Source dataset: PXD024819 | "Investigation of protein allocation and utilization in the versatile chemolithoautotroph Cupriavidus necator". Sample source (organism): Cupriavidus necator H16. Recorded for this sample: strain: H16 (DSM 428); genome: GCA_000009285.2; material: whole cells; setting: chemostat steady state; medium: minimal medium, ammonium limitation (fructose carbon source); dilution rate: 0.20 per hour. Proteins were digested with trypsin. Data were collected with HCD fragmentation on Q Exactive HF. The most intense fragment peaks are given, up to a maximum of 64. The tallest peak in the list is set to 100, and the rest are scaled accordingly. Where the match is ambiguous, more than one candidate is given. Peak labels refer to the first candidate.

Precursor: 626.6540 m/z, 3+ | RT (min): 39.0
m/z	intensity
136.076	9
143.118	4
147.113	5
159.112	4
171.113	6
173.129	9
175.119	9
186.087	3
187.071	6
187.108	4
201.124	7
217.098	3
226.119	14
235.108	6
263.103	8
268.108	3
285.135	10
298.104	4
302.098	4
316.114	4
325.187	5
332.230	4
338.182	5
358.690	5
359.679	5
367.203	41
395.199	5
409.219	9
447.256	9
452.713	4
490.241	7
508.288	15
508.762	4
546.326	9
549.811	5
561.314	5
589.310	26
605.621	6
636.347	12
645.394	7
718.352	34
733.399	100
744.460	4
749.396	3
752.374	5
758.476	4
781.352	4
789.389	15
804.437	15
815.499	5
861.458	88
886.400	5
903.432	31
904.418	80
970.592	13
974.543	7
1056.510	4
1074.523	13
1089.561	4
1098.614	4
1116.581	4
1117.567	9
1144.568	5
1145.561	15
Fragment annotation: 175.119 is y1 +R, 338.182 is y2 +Y, 409.219 is y3 +A, 508.288 is y4 +V, 636.347 is y5 +Q, 733.399 is y6 +P, 367.203 is y6^2, 804.437 is y7 +A, 861.458 is y8 +G, 974.543 is y9 +I, 1089.561 is y10 +N[Deamidated], 490.241 is b4, 589.310 is b5 +V, 718.352 is b6 +E, 359.679 is b6^2, 789.389 is b7 +A, 395.199 is b7^2, 904.418 is b8 +N[Deamidated], 452.713 is b8^2, 1074.523 is b10 +IG, 1145.561 is b11 +A, 358.690 is y6-17^2, 886.400 is b8-18, 1056.510 is b10-18, 561.314 is a5, 1117.567 is a11, 143.118 is int(IG-28), 171.113 is int(IG), 187.071 is int(AN[Deamidated]), 226.119 is int(PQ), 235.108 is int(AY), 298.104 is int(EAN[Deamidated]-18), 316.114 is int(EAN[Deamidated]), 325.187 is int(PQV), 136.076 is Y immonium
Peptide: REFGVEAN[Deamidated]IGAPQVAYR, 99%
Modified residues: deamidation on N8
Molecular formula: C83H128N24O26
Theoretical neutral mass: 1876.9432 Da
Precursor mass error: -1.6 ppm
Matched intensity: 76%
From protein: Elongation factor G (fusA, Q0K611)
Protein positions: 475-491
Protein's organism: Cupriavidus necator